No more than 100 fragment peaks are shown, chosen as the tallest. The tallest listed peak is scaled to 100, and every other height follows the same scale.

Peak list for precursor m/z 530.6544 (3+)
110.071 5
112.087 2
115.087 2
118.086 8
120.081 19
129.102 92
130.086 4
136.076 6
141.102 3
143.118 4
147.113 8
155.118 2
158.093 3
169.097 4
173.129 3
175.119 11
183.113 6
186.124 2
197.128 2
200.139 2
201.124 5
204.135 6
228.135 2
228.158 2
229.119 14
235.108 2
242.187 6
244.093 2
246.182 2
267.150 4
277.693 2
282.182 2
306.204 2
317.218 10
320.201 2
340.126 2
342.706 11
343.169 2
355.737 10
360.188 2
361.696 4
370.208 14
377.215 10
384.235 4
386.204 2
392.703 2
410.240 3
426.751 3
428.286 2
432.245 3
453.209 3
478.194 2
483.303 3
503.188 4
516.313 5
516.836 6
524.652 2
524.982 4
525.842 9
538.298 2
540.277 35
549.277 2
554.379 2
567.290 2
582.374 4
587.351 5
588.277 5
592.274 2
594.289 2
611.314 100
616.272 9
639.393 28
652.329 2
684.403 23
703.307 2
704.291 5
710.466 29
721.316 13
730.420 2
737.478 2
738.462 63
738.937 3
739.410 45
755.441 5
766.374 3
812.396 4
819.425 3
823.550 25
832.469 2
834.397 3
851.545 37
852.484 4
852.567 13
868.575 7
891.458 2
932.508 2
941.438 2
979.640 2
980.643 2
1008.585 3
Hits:
#1 INRVVGVIKAYTTR: confident, 99%
Modifications: none
Share of listed intensity explained: 55%
Cleavages seen: 12 of 13
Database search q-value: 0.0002
Precursor neutral mass: 1588.941 Da
Order taken from the database: none
Fragment matches: 611.314 (y5); 738.462 (b7); 739.410 (y6); 851.545 (b8); 540.277 (y4); 710.466 (a7); 639.393 (b6); 823.550 (a8); 370.208 (y6^2+); 175.119 (y1); 377.215 (y3); 525.842 (b10^2+); 242.187 (int. IK); 136.076 (Y immonium); 516.836 (b10-H2O^2+); 524.982 (precursor-NH3^3+); 361.696 (y6-NH3^2+); 582.374 (b5); 384.235 (b3); 483.303 (b4); 738.937 (y13^2+); 426.751 (y7^2+); 1008.585 (y9); 158.093 (y1-NH3); 360.188 (y3-NH3); 112.087 (R-NH3 immonium); 980.643 (b9 13C); 979.640 (b9); 228.135 (b2); 200.139 (a2); 235.108 (int. AY); 524.652 (precursor-H2O^3+); 320.201 (b6^2+); 554.379 (a5); 594.289 (y5-NH3); 730.420 (y13-NH3^2+)
Probably mixed in: DKFSNEIAPALQQK/3 at m/z 530.28, with 147.113 (y1); 516.313 (y4); 587.351 (y5); 592.274 (b5); 684.403 (y6); 721.316 (b6); 755.441 (y7); 834.397 (b7)

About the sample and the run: Proteolytic enzyme: trypsin. The fragmentation method was HCD, and the measurements were made on Orbitrap Exploris 480.